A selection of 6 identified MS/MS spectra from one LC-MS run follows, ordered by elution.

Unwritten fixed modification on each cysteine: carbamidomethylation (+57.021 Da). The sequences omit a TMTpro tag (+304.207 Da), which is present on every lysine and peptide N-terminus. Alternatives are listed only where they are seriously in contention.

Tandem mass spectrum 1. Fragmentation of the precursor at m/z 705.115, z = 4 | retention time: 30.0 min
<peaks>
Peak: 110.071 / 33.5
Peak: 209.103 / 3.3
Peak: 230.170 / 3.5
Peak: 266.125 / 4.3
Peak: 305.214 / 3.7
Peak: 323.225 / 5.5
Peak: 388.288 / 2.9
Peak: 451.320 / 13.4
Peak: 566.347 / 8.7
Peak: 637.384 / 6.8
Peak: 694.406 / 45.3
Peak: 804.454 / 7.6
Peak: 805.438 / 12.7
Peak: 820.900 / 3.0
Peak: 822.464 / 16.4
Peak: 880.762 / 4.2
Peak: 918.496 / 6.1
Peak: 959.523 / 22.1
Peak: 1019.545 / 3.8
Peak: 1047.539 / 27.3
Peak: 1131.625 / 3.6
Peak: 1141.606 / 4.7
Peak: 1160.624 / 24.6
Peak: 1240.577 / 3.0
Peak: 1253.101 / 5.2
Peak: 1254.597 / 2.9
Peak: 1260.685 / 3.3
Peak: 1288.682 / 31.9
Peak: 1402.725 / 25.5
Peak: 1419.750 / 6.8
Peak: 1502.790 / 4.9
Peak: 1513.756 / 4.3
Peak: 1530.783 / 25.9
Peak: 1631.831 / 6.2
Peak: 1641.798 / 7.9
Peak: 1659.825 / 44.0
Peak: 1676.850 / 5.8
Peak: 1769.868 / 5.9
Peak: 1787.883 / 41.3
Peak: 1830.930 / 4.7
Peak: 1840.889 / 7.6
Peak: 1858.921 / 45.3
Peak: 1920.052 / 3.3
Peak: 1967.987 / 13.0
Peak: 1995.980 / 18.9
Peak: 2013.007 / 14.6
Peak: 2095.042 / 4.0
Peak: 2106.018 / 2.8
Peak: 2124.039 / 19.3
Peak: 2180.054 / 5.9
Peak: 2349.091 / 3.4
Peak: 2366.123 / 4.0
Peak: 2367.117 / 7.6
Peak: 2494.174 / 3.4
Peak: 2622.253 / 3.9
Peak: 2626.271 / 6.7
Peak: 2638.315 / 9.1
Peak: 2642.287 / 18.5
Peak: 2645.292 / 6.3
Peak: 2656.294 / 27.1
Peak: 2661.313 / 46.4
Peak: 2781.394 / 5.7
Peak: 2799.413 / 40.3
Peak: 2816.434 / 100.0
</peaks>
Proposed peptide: RSPGSEEIQNQEQAHQGADK
Estimated confidence: very strong
Cleavages seen: 14 of 19
Organism: Rattus norvegicus
Peak labels:
<peaks>
Peak: 110.071 / 33.5 = imm. H
Peak: 209.103 / 3.3 = int AH
Peak: 230.170 / 3.5 = ?
Peak: 266.125 / 4.3 = int HQ
Peak: 305.214 / 3.7 = cleaved tag
Peak: 323.225 / 5.5 = ?
Peak: 388.288 / 2.9 = ?
Peak: 451.320 / 13.4 = y1
Peak: 566.347 / 8.7 = y2
Peak: 637.384 / 6.8 = y3
Peak: 694.406 / 45.3 = y4
Peak: 804.454 / 7.6 = y5-18
Peak: 805.438 / 12.7 = y5-17
Peak: 820.900 / 3.0 = y12-17(2+)
Peak: 822.464 / 16.4 = y5
Peak: 880.762 / 4.2 = ?
Peak: 918.496 / 6.1 = b6
Peak: 959.523 / 22.1 = y6
Peak: 1019.545 / 3.8 = a7
Peak: 1047.539 / 27.3 = b7
Peak: 1131.625 / 3.6 = ?
Peak: 1141.606 / 4.7 = ?
Peak: 1160.624 / 24.6 = b8
Peak: 1240.577 / 3.0 = ?
Peak: 1253.101 / 5.2 = ?
Peak: 1254.597 / 2.9 = ?
Peak: 1260.685 / 3.3 = a9
Peak: 1288.682 / 31.9 = b9
Peak: 1402.725 / 25.5 = b10
Peak: 1419.750 / 6.8 = ?
Peak: 1502.790 / 4.9 = a11
Peak: 1513.756 / 4.3 = b11-17
Peak: 1530.783 / 25.9 = b11
Peak: 1631.831 / 6.2 = a12
Peak: 1641.798 / 7.9 = ?
Peak: 1659.825 / 44.0 = b12
Peak: 1676.850 / 5.8 = ?
Peak: 1769.868 / 5.9 = b13-18
Peak: 1787.883 / 41.3 = b13
Peak: 1830.930 / 4.7 = a14
Peak: 1840.889 / 7.6 = ?
Peak: 1858.921 / 45.3 = b14
Peak: 1920.052 / 3.3 = ?
Peak: 1967.987 / 13.0 = a15
Peak: 1995.980 / 18.9 = b15
Peak: 2013.007 / 14.6 = ?
Peak: 2095.042 / 4.0 = ?
Peak: 2106.018 / 2.8 = b16-18
Peak: 2124.039 / 19.3 = b16
Peak: 2180.054 / 5.9 = ?
Peak: 2349.091 / 3.4 = ?
Peak: 2366.123 / 4.0 = ?
Peak: 2367.117 / 7.6 = b19
Peak: 2494.174 / 3.4 = ?
Peak: 2622.253 / 3.9 = ?
Peak: 2626.271 / 6.7 = ?
Peak: 2638.315 / 9.1 = ?
Peak: 2642.287 / 18.5 = ?
Peak: 2645.292 / 6.3 = ?
Peak: 2656.294 / 27.1 = ?
Peak: 2661.313 / 46.4 = ?
Peak: 2781.394 / 5.7 = ?
Peak: 2799.413 / 40.3 = ?
Peak: 2816.434 / 100.0 = ?
</peaks>

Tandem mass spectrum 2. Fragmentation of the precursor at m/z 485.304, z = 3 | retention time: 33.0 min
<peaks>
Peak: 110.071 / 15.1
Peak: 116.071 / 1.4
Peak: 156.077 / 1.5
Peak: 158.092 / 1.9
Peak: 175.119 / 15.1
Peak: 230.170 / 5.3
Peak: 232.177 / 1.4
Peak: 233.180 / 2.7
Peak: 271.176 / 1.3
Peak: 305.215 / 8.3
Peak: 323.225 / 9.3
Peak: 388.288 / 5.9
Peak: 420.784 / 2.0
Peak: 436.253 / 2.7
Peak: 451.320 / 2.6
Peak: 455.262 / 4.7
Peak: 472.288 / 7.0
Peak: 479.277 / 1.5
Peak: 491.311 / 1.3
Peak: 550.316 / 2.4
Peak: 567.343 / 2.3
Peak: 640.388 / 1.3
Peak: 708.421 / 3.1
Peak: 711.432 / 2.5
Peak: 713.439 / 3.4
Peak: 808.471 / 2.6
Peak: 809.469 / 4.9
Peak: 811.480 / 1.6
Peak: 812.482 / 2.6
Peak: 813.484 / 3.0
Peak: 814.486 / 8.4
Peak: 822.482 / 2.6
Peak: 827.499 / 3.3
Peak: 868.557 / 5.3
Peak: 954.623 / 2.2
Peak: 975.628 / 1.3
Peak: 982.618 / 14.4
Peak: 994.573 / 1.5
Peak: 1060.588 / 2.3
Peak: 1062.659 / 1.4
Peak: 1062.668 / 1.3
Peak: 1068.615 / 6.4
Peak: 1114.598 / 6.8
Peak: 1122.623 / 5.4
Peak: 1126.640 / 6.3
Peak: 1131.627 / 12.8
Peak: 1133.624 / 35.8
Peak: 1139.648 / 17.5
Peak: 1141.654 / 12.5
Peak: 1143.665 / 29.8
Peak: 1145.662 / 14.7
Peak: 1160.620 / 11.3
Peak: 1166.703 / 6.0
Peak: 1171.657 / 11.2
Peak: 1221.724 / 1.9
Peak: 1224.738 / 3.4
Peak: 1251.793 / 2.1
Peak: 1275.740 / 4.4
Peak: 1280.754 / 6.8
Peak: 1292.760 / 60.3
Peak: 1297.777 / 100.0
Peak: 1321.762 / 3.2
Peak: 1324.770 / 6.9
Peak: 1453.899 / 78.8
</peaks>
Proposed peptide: SSAKPSIR
Estimated confidence: strong
Cleavages seen: 6 of 7
Organism: Rattus norvegicus
Peak labels:
<peaks>
Peak: 110.071 / 15.1 = ?
Peak: 116.071 / 1.4 = ?
Peak: 156.077 / 1.5 = ?
Peak: 158.092 / 1.9 = y1-17
Peak: 175.119 / 15.1 = y1
Peak: 230.170 / 5.3 = ?
Peak: 232.177 / 1.4 = ?
Peak: 233.180 / 2.7 = ?
Peak: 271.176 / 1.3 = y2-17
Peak: 305.215 / 8.3 = cleaved tag
Peak: 323.225 / 9.3 = ?
Peak: 388.288 / 5.9 = ?
Peak: 420.784 / 2.0 = ?
Peak: 436.253 / 2.7 = ?
Peak: 451.320 / 2.6 = ?
Peak: 455.262 / 4.7 = y4-17
Peak: 472.288 / 7.0 = y4
Peak: 479.277 / 1.5 = b2
Peak: 491.311 / 1.3 = ?
Peak: 550.316 / 2.4 = b3
Peak: 567.343 / 2.3 = ?
Peak: 640.388 / 1.3 = ?
Peak: 708.421 / 3.1 = ?
Peak: 711.432 / 2.5 = ?
Peak: 713.439 / 3.4 = ?
Peak: 808.471 / 2.6 = ?
Peak: 809.469 / 4.9 = ?
Peak: 811.480 / 1.6 = ?
Peak: 812.482 / 2.6 = ?
Peak: 813.484 / 3.0 = ?
Peak: 814.486 / 8.4 = ?
Peak: 822.482 / 2.6 = ?
Peak: 827.499 / 3.3 = ?
Peak: 868.557 / 5.3 = ?
Peak: 954.623 / 2.2 = a4
Peak: 975.628 / 1.3 = y6
Peak: 982.618 / 14.4 = b4
Peak: 994.573 / 1.5 = ?
Peak: 1060.588 / 2.3 = ?
Peak: 1062.659 / 1.4 = y7
Peak: 1062.668 / 1.3 = ?
Peak: 1068.615 / 6.4 = ?
Peak: 1114.598 / 6.8 = ?
Peak: 1122.623 / 5.4 = ?
Peak: 1126.640 / 6.3 = ?
Peak: 1131.627 / 12.8 = ?
Peak: 1133.624 / 35.8 = ?
Peak: 1139.648 / 17.5 = ?
Peak: 1141.654 / 12.5 = ?
Peak: 1143.665 / 29.8 = ?
Peak: 1145.662 / 14.7 = ?
Peak: 1160.620 / 11.3 = ?
Peak: 1166.703 / 6.0 = b6
Peak: 1171.657 / 11.2 = ?
Peak: 1221.724 / 1.9 = ?
Peak: 1224.738 / 3.4 = ?
Peak: 1251.793 / 2.1 = ?
Peak: 1275.740 / 4.4 = ?
Peak: 1280.754 / 6.8 = ?
Peak: 1292.760 / 60.3 = ?
Peak: 1297.777 / 100.0 = ?
Peak: 1321.762 / 3.2 = ?
Peak: 1324.770 / 6.9 = ?
Peak: 1453.899 / 78.8 = p
</peaks>

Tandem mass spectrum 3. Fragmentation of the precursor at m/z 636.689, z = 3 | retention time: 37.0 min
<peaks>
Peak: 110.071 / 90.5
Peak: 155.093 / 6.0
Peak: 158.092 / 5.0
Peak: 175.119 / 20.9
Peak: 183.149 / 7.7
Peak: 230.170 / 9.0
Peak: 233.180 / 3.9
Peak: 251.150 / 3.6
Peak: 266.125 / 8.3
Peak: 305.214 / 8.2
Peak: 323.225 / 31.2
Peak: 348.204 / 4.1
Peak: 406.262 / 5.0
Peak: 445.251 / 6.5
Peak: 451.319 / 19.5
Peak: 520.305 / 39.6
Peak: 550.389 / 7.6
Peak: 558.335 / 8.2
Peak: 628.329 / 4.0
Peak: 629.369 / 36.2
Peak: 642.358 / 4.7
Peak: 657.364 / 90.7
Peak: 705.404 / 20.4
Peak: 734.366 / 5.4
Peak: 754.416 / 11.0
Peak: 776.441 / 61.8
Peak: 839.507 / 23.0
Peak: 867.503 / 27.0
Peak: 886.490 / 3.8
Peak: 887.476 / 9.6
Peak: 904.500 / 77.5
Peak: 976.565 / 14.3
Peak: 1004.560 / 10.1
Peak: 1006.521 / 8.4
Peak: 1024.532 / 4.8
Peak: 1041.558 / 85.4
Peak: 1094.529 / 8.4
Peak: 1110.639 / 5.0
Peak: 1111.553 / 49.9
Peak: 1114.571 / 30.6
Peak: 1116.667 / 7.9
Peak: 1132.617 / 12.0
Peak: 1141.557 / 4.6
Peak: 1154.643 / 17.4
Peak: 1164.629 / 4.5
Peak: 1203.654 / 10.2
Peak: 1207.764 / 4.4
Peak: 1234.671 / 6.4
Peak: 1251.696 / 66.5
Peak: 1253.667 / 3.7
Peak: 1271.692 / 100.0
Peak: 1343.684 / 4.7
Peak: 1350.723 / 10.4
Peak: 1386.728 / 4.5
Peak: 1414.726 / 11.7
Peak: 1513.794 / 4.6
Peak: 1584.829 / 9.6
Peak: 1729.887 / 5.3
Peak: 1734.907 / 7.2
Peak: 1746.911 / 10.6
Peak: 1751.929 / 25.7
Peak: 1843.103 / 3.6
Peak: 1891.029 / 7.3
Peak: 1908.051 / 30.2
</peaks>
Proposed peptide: TNHPLHQAFLQAAR
Estimated confidence: very strong
Cleavages seen: 11 of 13
Peak labels:
<peaks>
Peak: 110.071 / 90.5 = imm. H
Peak: 155.093 / 6.0 = ?
Peak: 158.092 / 5.0 = y1-17
Peak: 175.119 / 20.9 = y1
Peak: 183.149 / 7.7 = ?
Peak: 230.170 / 9.0 = ?
Peak: 233.180 / 3.9 = ?
Peak: 251.150 / 3.6 = int LH
Peak: 266.125 / 8.3 = int HQ
Peak: 305.214 / 8.2 = cleaved tag
Peak: 323.225 / 31.2 = ?
Peak: 348.204 / 4.1 = int HPL
Peak: 406.262 / 5.0 = b1
Peak: 445.251 / 6.5 = y4
Peak: 451.319 / 19.5 = ?
Peak: 520.305 / 39.6 = b2
Peak: 550.389 / 7.6 = ?
Peak: 558.335 / 8.2 = y5
Peak: 628.329 / 4.0 = ?
Peak: 629.369 / 36.2 = a3
Peak: 642.358 / 4.7 = ?
Peak: 657.364 / 90.7 = b3
Peak: 705.404 / 20.4 = y6
Peak: 734.366 / 5.4 = ?
Peak: 754.416 / 11.0 = b4
Peak: 776.441 / 61.8 = y7
Peak: 839.507 / 23.0 = a5
Peak: 867.503 / 27.0 = b5
Peak: 886.490 / 3.8 = ?
Peak: 887.476 / 9.6 = y8-17
Peak: 904.500 / 77.5 = y8
Peak: 976.565 / 14.3 = a6
Peak: 1004.560 / 10.1 = b6
Peak: 1006.521 / 8.4 = ?
Peak: 1024.532 / 4.8 = y9-17
Peak: 1041.558 / 85.4 = y9
Peak: 1094.529 / 8.4 = ?
Peak: 1110.639 / 5.0 = ?
Peak: 1111.553 / 49.9 = ?
Peak: 1114.571 / 30.6 = ?
Peak: 1116.667 / 7.9 = ?
Peak: 1132.617 / 12.0 = b7
Peak: 1141.557 / 4.6 = ?
Peak: 1154.643 / 17.4 = y10
Peak: 1164.629 / 4.5 = ?
Peak: 1203.654 / 10.2 = b8
Peak: 1207.764 / 4.4 = ?
Peak: 1234.671 / 6.4 = y11-17
Peak: 1251.696 / 66.5 = y11
Peak: 1253.667 / 3.7 = ?
Peak: 1271.692 / 100.0 = ?
Peak: 1343.684 / 4.7 = ?
Peak: 1350.723 / 10.4 = b9
Peak: 1386.728 / 4.5 = ?
Peak: 1414.726 / 11.7 = ?
Peak: 1513.794 / 4.6 = ?
Peak: 1584.829 / 9.6 = ?
Peak: 1729.887 / 5.3 = ?
Peak: 1734.907 / 7.2 = ?
Peak: 1746.911 / 10.6 = ?
Peak: 1751.929 / 25.7 = ?
Peak: 1843.103 / 3.6 = ?
Peak: 1891.029 / 7.3 = ?
Peak: 1908.051 / 30.2 = p
</peaks>

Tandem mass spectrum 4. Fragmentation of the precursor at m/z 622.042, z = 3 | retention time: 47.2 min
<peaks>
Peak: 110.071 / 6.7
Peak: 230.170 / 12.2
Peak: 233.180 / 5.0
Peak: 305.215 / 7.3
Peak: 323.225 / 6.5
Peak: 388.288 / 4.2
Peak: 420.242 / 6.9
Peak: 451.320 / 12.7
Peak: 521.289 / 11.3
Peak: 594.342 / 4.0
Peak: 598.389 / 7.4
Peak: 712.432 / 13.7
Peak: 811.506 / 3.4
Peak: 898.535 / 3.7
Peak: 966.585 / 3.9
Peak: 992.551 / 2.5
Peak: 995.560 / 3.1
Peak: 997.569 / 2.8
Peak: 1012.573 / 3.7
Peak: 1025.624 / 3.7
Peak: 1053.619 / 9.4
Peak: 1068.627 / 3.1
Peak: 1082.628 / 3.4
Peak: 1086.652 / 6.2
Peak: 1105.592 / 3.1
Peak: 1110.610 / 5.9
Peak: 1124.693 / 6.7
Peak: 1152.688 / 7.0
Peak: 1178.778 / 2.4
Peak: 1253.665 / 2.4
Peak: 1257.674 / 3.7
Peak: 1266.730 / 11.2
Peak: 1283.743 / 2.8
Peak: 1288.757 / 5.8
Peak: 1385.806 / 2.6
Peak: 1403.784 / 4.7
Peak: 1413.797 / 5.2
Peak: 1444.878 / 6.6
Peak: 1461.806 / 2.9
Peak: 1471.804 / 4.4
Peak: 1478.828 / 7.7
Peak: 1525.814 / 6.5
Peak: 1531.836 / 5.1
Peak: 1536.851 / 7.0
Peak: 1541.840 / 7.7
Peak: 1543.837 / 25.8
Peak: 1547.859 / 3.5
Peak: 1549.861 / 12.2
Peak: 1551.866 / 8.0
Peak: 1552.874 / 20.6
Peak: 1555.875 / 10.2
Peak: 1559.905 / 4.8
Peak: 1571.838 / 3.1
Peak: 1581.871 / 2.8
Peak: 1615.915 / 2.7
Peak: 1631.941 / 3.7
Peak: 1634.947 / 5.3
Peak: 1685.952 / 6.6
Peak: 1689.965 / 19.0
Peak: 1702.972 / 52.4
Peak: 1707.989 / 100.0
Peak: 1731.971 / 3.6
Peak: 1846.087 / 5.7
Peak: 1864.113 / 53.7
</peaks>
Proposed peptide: DKNSVNFK
Estimated confidence: very strong
Cleavages seen: 7 of 7
Peak labels:
<peaks>
Peak: 110.071 / 6.7 = ?
Peak: 230.170 / 12.2 = ?
Peak: 233.180 / 5.0 = ?
Peak: 305.215 / 7.3 = cleaved tag
Peak: 323.225 / 6.5 = ?
Peak: 388.288 / 4.2 = ?
Peak: 420.242 / 6.9 = b1
Peak: 451.320 / 12.7 = y1
Peak: 521.289 / 11.3 = ?
Peak: 594.342 / 4.0 = ?
Peak: 598.389 / 7.4 = y2
Peak: 712.432 / 13.7 = y3
Peak: 811.506 / 3.4 = y4
Peak: 898.535 / 3.7 = y5
Peak: 966.585 / 3.9 = b3
Peak: 992.551 / 2.5 = ?
Peak: 995.560 / 3.1 = ?
Peak: 997.569 / 2.8 = ?
Peak: 1012.573 / 3.7 = y6
Peak: 1025.624 / 3.7 = a4
Peak: 1053.619 / 9.4 = b4
Peak: 1068.627 / 3.1 = ?
Peak: 1082.628 / 3.4 = ?
Peak: 1086.652 / 6.2 = ?
Peak: 1105.592 / 3.1 = ?
Peak: 1110.610 / 5.9 = ?
Peak: 1124.693 / 6.7 = a5
Peak: 1152.688 / 7.0 = b5
Peak: 1178.778 / 2.4 = ?
Peak: 1253.665 / 2.4 = ?
Peak: 1257.674 / 3.7 = ?
Peak: 1266.730 / 11.2 = b6
Peak: 1283.743 / 2.8 = ?
Peak: 1288.757 / 5.8 = ?
Peak: 1385.806 / 2.6 = a7
Peak: 1403.784 / 4.7 = ?
Peak: 1413.797 / 5.2 = b7
Peak: 1444.878 / 6.6 = y7
Peak: 1461.806 / 2.9 = ?
Peak: 1471.804 / 4.4 = ?
Peak: 1478.828 / 7.7 = ?
Peak: 1525.814 / 6.5 = ?
Peak: 1531.836 / 5.1 = ?
Peak: 1536.851 / 7.0 = ?
Peak: 1541.840 / 7.7 = ?
Peak: 1543.837 / 25.8 = ?
Peak: 1547.859 / 3.5 = ?
Peak: 1549.861 / 12.2 = ?
Peak: 1551.866 / 8.0 = ?
Peak: 1552.874 / 20.6 = ?
Peak: 1555.875 / 10.2 = ?
Peak: 1559.905 / 4.8 = ?
Peak: 1571.838 / 3.1 = ?
Peak: 1581.871 / 2.8 = ?
Peak: 1615.915 / 2.7 = ?
Peak: 1631.941 / 3.7 = ?
Peak: 1634.947 / 5.3 = ?
Peak: 1685.952 / 6.6 = ?
Peak: 1689.965 / 19.0 = ?
Peak: 1702.972 / 52.4 = ?
Peak: 1707.989 / 100.0 = ?
Peak: 1731.971 / 3.6 = ?
Peak: 1846.087 / 5.7 = ?
Peak: 1864.113 / 53.7 = p
</peaks>

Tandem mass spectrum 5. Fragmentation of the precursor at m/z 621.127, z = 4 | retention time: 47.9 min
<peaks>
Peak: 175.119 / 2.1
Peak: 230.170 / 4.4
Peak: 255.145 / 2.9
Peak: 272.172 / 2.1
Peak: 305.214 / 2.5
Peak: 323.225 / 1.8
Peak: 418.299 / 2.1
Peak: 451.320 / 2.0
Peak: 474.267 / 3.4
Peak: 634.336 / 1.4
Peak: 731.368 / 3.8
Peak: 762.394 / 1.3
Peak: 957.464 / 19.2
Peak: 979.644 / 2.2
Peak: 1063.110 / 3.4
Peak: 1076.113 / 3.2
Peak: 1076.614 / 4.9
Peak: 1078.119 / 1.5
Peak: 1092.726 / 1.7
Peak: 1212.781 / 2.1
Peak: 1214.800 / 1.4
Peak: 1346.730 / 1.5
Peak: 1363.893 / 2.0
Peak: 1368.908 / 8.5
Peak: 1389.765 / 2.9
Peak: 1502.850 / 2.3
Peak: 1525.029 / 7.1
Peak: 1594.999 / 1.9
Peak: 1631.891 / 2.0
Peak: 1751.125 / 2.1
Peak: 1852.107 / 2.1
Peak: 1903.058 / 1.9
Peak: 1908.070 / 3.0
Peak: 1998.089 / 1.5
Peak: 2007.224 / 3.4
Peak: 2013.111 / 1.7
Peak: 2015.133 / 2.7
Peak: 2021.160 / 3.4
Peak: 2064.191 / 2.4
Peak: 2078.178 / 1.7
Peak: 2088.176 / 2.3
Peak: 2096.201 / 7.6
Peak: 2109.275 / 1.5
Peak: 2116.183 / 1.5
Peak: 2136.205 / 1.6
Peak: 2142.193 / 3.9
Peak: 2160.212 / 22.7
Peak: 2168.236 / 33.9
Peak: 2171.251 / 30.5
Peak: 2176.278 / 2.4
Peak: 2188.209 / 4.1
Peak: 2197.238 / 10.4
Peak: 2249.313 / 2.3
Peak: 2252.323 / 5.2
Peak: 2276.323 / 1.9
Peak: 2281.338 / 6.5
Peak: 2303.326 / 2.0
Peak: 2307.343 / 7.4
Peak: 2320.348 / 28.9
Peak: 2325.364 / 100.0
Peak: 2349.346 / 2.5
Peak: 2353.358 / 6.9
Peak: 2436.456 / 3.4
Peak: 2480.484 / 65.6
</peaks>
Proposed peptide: IKELKPEQETTPR
Estimated confidence: strong
Cleavages seen: 10 of 12
Organism: Rattus norvegicus
Peak labels:
<peaks>
Peak: 175.119 / 2.1 = y1
Peak: 230.170 / 4.4 = ?
Peak: 255.145 / 2.9 = y2-17
Peak: 272.172 / 2.1 = y2
Peak: 305.214 / 2.5 = cleaved tag
Peak: 323.225 / 1.8 = ?
Peak: 418.299 / 2.1 = b1
Peak: 451.320 / 2.0 = ?
Peak: 474.267 / 3.4 = y4
Peak: 634.336 / 1.4 = ?
Peak: 731.368 / 3.8 = y6
Peak: 762.394 / 1.3 = ?
Peak: 957.464 / 19.2 = y8
Peak: 979.644 / 2.2 = b3
Peak: 1063.110 / 3.4 = ?
Peak: 1076.113 / 3.2 = ?
Peak: 1076.614 / 4.9 = ?
Peak: 1078.119 / 1.5 = ?
Peak: 1092.726 / 1.7 = b4
Peak: 1212.781 / 2.1 = ?
Peak: 1214.800 / 1.4 = ?
Peak: 1346.730 / 1.5 = ?
Peak: 1363.893 / 2.0 = ?
Peak: 1368.908 / 8.5 = ?
Peak: 1389.765 / 2.9 = y9
Peak: 1502.850 / 2.3 = y10
Peak: 1525.029 / 7.1 = b5
Peak: 1594.999 / 1.9 = ?
Peak: 1631.891 / 2.0 = y11
Peak: 1751.125 / 2.1 = b7
Peak: 1852.107 / 2.1 = ?
Peak: 1903.058 / 1.9 = ?
Peak: 1908.070 / 3.0 = ?
Peak: 1998.089 / 1.5 = ?
Peak: 2007.224 / 3.4 = ?
Peak: 2013.111 / 1.7 = ?
Peak: 2015.133 / 2.7 = ?
Peak: 2021.160 / 3.4 = ?
Peak: 2064.191 / 2.4 = y12
Peak: 2078.178 / 1.7 = ?
Peak: 2088.176 / 2.3 = ?
Peak: 2096.201 / 7.6 = ?
Peak: 2109.275 / 1.5 = b10
Peak: 2116.183 / 1.5 = ?
Peak: 2136.205 / 1.6 = ?
Peak: 2142.193 / 3.9 = ?
Peak: 2160.212 / 22.7 = ?
Peak: 2168.236 / 33.9 = ?
Peak: 2171.251 / 30.5 = ?
Peak: 2176.278 / 2.4 = ?
Peak: 2188.209 / 4.1 = ?
Peak: 2197.238 / 10.4 = ?
Peak: 2249.313 / 2.3 = ?
Peak: 2252.323 / 5.2 = ?
Peak: 2276.323 / 1.9 = ?
Peak: 2281.338 / 6.5 = ?
Peak: 2303.326 / 2.0 = ?
Peak: 2307.343 / 7.4 = ?
Peak: 2320.348 / 28.9 = ?
Peak: 2325.364 / 100.0 = ?
Peak: 2349.346 / 2.5 = ?
Peak: 2353.358 / 6.9 = ?
Peak: 2436.456 / 3.4 = ?
Peak: 2480.484 / 65.6 = ?
</peaks>

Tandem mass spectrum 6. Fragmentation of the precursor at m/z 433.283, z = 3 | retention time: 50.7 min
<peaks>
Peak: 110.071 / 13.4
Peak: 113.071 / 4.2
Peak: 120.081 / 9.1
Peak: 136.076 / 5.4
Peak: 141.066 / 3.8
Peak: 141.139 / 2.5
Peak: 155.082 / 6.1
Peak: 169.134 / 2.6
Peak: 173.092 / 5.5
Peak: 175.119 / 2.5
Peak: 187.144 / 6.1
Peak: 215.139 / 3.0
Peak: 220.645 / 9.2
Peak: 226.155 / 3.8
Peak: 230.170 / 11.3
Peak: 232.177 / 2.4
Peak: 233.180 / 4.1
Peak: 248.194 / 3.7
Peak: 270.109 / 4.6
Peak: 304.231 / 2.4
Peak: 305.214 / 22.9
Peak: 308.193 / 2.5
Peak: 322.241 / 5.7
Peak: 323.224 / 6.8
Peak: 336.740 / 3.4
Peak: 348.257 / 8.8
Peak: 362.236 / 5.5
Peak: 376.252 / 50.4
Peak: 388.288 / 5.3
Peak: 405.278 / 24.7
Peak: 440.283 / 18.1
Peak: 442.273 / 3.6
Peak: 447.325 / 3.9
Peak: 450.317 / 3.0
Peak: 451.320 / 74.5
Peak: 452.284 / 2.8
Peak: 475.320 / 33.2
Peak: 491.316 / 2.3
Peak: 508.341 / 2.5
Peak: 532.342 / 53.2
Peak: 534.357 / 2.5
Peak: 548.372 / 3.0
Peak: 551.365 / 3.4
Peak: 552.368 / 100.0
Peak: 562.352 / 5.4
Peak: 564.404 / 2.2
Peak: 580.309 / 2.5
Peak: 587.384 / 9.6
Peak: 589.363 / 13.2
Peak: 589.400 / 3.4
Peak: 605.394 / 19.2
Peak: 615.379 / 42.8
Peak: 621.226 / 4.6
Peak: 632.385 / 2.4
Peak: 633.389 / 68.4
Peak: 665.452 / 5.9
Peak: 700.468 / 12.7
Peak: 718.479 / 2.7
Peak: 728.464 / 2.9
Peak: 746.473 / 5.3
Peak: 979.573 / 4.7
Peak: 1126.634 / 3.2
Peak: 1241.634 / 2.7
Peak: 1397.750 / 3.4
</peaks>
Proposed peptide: AVGTITK
Estimated confidence: very strong
Cleavages seen: 6 of 6
Peak labels:
<peaks>
Peak: 110.071 / 13.4 = ?
Peak: 113.071 / 4.2 = ?
Peak: 120.081 / 9.1 = ?
Peak: 136.076 / 5.4 = ?
Peak: 141.066 / 3.8 = ?
Peak: 141.139 / 2.5 = ?
Peak: 155.082 / 6.1 = ?
Peak: 169.134 / 2.6 = ?
Peak: 173.092 / 5.5 = ?
Peak: 175.119 / 2.5 = ?
Peak: 187.144 / 6.1 = int TI-28
Peak: 215.139 / 3.0 = int TI
Peak: 220.645 / 9.2 = ?
Peak: 226.155 / 3.8 = ?
Peak: 230.170 / 11.3 = ?
Peak: 232.177 / 2.4 = ?
Peak: 233.180 / 4.1 = ?
Peak: 248.194 / 3.7 = ?
Peak: 270.109 / 4.6 = ?
Peak: 304.231 / 2.4 = ?
Peak: 305.214 / 22.9 = cleaved tag
Peak: 308.193 / 2.5 = ?
Peak: 322.241 / 5.7 = ?
Peak: 323.224 / 6.8 = ?
Peak: 336.740 / 3.4 = ?
Peak: 348.257 / 8.8 = a1
Peak: 362.236 / 5.5 = ?
Peak: 376.252 / 50.4 = b1
Peak: 388.288 / 5.3 = ?
Peak: 405.278 / 24.7 = ?
Peak: 440.283 / 18.1 = ?
Peak: 442.273 / 3.6 = ?
Peak: 447.325 / 3.9 = a2
Peak: 450.317 / 3.0 = ?
Peak: 451.320 / 74.5 = y1
Peak: 452.284 / 2.8 = ?
Peak: 475.320 / 33.2 = b2
Peak: 491.316 / 2.3 = ?
Peak: 508.341 / 2.5 = ?
Peak: 532.342 / 53.2 = b3
Peak: 534.357 / 2.5 = y2-18
Peak: 548.372 / 3.0 = ?
Peak: 551.365 / 3.4 = ?
Peak: 552.368 / 100.0 = y2
Peak: 562.352 / 5.4 = ?
Peak: 564.404 / 2.2 = ?
Peak: 580.309 / 2.5 = ?
Peak: 587.384 / 9.6 = ?
Peak: 589.363 / 13.2 = ?
Peak: 589.400 / 3.4 = ?
Peak: 605.394 / 19.2 = a4
Peak: 615.379 / 42.8 = b4-18
Peak: 621.226 / 4.6 = ?
Peak: 632.385 / 2.4 = ?
Peak: 633.389 / 68.4 = b4
Peak: 665.452 / 5.9 = y3
Peak: 700.468 / 12.7 = ?
Peak: 718.479 / 2.7 = a5
Peak: 728.464 / 2.9 = b5-18
Peak: 746.473 / 5.3 = b5
Peak: 979.573 / 4.7 = ?
Peak: 1126.634 / 3.2 = ?
Peak: 1241.634 / 2.7 = ?
Peak: 1397.750 / 3.4 = ?
</peaks>

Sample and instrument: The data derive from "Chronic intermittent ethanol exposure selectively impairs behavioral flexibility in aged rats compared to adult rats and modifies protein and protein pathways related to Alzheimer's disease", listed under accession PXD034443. The sample was sourced from Rattus norvegicus. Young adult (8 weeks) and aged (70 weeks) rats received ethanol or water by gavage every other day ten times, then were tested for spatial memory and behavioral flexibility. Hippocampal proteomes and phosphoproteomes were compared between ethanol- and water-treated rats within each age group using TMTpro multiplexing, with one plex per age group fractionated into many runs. The sample: material: hippocampus; time: young adult (8 weeks old at start); tmt mix: ethanol gavage and water gavage rats; fraction: 12. The proteins were cleaved with trypsin. The mass spectrometer was Q Exactive HF.